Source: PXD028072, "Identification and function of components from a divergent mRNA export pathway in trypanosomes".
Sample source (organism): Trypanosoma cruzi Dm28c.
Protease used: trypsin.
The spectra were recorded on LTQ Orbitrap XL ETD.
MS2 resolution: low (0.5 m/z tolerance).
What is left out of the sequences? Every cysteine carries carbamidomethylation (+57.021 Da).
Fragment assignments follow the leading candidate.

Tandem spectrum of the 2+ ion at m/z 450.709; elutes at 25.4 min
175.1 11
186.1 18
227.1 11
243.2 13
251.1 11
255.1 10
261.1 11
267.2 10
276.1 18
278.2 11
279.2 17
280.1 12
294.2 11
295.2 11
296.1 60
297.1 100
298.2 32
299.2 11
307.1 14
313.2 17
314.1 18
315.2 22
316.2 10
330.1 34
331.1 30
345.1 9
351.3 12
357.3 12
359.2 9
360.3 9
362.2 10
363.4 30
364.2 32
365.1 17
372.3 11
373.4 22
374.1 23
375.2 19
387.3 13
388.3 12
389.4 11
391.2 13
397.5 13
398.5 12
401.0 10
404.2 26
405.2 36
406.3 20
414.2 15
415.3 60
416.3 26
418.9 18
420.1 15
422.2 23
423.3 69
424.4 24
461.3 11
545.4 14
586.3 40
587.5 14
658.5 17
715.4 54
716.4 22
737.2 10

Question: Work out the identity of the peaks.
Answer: 276.1: y(2), 423.3: y(3), 586.3: y(4), 715.4: y(5), 415.3: y(6)(2+), 186.1: b(2), 315.2: b(3), 297.1: b(3)-H2O, 424.4: y(3)+i, 587.5: y(4)+i, 716.4: y(5)+i

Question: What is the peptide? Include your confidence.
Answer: ANEYFEK
Confidence: 0.99
Not ruled out: none

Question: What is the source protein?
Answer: thioredoxin-dependent peroxiredoxin (TCDM_10705, V5ALW5), residues 321 to 327.

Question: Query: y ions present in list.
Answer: y2, y3, y4, y5 and y6.

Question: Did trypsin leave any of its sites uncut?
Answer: Missed cleavages: none.